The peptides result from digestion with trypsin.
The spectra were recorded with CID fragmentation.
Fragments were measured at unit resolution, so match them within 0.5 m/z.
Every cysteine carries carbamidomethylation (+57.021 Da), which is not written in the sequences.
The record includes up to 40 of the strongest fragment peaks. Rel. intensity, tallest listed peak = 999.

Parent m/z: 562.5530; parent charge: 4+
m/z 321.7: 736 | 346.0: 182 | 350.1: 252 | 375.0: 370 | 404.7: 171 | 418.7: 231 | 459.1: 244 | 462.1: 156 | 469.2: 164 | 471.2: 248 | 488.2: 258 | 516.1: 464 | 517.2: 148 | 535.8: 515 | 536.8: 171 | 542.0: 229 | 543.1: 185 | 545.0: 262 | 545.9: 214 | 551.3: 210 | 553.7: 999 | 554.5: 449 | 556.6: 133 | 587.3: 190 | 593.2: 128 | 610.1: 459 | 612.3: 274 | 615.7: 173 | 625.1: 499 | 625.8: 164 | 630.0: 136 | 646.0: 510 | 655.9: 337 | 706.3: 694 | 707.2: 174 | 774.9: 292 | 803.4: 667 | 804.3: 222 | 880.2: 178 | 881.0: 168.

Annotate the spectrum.
y6^2+ 321.7 | y7^2+ 350.1 | y3 375.0 | b7^2+ 418.7 | b8^2+ 469.2 | y4 488.2 | y5 545.0 | b5 551.3 | b17^3+ 587.3 | y12^2+ 612.3 | b18^3+ 625.1 | y13^2+ 655.9 | y14^2+ 706.3 | b14^2+ 774.9 | b15^2+ 803.4

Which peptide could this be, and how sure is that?
1. INHGEWVTSVKPSLGPGIAER, probability 0.99